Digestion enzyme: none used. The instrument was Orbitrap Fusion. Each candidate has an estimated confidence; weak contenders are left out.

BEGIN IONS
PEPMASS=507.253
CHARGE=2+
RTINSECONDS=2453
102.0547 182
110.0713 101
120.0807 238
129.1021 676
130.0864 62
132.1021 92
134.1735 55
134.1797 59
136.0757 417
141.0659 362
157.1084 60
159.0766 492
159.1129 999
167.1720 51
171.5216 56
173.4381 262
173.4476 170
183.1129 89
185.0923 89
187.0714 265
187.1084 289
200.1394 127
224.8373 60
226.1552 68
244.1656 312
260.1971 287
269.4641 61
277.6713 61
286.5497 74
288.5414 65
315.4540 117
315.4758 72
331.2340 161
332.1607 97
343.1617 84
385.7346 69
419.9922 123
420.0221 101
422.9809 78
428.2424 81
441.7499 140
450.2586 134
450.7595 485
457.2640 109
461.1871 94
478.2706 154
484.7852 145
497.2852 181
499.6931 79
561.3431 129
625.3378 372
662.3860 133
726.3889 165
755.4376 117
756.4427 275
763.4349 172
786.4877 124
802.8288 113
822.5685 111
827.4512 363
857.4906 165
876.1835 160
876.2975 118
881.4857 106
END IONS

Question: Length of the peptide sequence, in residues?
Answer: A total of 9 residues.

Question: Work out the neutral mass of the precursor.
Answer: Subtract 1.00728 from the m/z and multiply the result by 2: 1012.491 Da.

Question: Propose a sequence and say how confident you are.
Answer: GETTFM(+15.99)AKL
How sure: near certain

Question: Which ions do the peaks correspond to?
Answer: 132.10 [y1], 260.20 [y2], 331.23 [y3], 478.27 [y4], 625.34 [y5], 726.39 [y6], 187.07 [b2], 561.34 [y5-CH4SO], 662.39 [y6-CH4SO], 763.43 [y7-CH4SO], 159.08 [a2], 102.05 [imm E], 120.08 [imm F]